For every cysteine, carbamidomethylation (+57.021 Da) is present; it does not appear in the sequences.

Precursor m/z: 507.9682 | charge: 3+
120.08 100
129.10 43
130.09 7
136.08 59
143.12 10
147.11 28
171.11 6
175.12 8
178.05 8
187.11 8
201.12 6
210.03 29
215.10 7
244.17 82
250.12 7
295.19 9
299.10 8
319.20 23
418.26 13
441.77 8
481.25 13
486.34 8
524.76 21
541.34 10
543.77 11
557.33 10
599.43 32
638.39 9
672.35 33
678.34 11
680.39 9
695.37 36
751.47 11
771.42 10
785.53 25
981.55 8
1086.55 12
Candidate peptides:
#1 VAIKEPLVDVVDPK (99%)
Mods: none
Calculated mass: 1520.8814 Da
Error: +0.9 ppm
Share of listed intensity explained: 36%
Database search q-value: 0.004
From protein: Protein arginine N-methyltransferase 1 (PRMT1, Q99873)
Position in protein: 230-243
Precursor neutral mass: 1520.883 Da
Stretches of unproven order: V1-A2, I3-E5, V10-D12
Fragment ions: [(147.11, "y1"), (244.17, "y2"), (557.33, "y5"), (672.35, "y6"), (771.42, "y7"), (981.55, "y9"), (171.11, "b2"), (541.34, "b5"), (638.39, "b6"), (751.47, "b7"), (129.10, "y1-H2O"), (130.09, "y1-NH3"), (143.12, "a2")]

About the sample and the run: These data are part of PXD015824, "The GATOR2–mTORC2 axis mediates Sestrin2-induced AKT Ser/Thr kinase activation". Source organism: Homo sapiens. Conditions of this sample: strain: HepG2; material: cell lysate; extract: anti-Flag pull-down; time: 24 h after adenovirus. Enzyme: trypsin. Acquisition: HCD on Orbitrap Fusion.